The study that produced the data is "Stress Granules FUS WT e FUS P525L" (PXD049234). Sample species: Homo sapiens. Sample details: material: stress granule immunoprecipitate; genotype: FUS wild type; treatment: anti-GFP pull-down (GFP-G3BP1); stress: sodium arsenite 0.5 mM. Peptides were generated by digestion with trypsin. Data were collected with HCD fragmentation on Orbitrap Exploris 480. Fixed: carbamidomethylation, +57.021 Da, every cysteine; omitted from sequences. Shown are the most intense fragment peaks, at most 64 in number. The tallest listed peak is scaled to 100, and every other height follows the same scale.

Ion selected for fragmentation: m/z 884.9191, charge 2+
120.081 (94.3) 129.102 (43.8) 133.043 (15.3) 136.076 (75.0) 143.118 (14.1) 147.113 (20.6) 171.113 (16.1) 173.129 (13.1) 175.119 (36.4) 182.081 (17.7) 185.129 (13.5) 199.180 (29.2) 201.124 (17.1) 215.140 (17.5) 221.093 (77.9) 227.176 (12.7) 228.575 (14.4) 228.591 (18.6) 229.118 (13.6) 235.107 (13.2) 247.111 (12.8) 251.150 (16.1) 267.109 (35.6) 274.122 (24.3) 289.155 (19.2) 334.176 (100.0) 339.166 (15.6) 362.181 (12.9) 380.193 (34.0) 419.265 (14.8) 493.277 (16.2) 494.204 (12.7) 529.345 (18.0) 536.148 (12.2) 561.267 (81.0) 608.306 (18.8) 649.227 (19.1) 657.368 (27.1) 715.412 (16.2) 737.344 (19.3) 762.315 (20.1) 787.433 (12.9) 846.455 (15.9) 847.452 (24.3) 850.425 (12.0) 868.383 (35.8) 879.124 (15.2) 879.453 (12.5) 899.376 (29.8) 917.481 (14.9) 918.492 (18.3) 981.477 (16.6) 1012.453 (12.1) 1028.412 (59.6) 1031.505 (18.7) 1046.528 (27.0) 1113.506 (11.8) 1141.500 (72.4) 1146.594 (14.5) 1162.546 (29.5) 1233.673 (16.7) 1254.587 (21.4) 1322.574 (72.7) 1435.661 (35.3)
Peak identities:
182.081,y1
561.267,y4
787.433,y6
1031.505,y8
1162.546,y9
1322.574,y10
1435.661,y11
221.093,b2
334.176,b3
362.181,int(IHE-H2O)
380.193,int(IHE)
493.277,int(LIHE)
536.148,int(CMED)
133.043,Imm-C(cam)
136.076,Imm-Y
Candidate peptides: {"YGIICMEDLIHEIY": 0.99}
Formula: C80H121N17O24S2; Intensity explained: 36%; Backbone bonds with an ion: 8 of 13; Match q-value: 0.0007; Peptide ends: one end was not made by the enzyme; Order not fixed by the main ion series: Y1-G2, E7-D8, H11-I13